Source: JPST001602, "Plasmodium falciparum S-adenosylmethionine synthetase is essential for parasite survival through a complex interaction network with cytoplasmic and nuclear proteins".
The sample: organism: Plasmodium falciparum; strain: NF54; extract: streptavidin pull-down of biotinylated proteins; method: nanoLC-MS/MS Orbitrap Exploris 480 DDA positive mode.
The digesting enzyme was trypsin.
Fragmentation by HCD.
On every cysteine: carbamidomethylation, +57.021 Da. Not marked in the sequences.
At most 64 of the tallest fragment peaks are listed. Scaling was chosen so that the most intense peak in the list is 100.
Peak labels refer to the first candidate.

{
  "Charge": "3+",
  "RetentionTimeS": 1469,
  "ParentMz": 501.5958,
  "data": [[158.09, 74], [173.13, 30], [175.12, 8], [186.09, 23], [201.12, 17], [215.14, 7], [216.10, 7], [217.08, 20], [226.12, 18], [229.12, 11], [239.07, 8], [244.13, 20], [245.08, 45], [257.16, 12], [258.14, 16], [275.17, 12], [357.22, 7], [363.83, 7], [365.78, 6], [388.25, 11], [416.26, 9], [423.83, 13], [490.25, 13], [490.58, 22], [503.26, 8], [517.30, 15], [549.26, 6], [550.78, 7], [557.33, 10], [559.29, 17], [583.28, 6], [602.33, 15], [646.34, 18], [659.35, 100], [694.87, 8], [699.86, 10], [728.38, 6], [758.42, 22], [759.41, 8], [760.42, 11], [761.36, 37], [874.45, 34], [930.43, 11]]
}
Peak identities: 275.17 (y2) | 388.25 (y3) | 517.30 (y4) | 646.34 (y5) | 761.36 (y6) | 874.45 (y7) | 559.29 (y9(2+)) | 659.35 (y11(2+)) | 694.87 (y12(2+)) | 186.09 (b2) | 257.16 (y2-H2O) | 258.14 (y2-NH3) | 550.78 (y9-NH3(2+)) | 549.26 (b10-H2O(2+)) | 158.09 (a2) | 173.13 (SL-CO internal) | 201.12 (SL internal) | 217.08 (DE-CO internal) | 229.12 (LD internal) | 244.13 (DK internal) | 245.08 (DE internal)
Peptide: NASLDKIDEELQK
Certainty: high, 99%
Could also be: n/a
PTMs: none | Precursor mass error: +2.1 ppm | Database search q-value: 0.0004 | Measured neutral mass: 1501.766 Da | Order not fixed by the main ion series: S3-L4, D5-K6, Q12-K13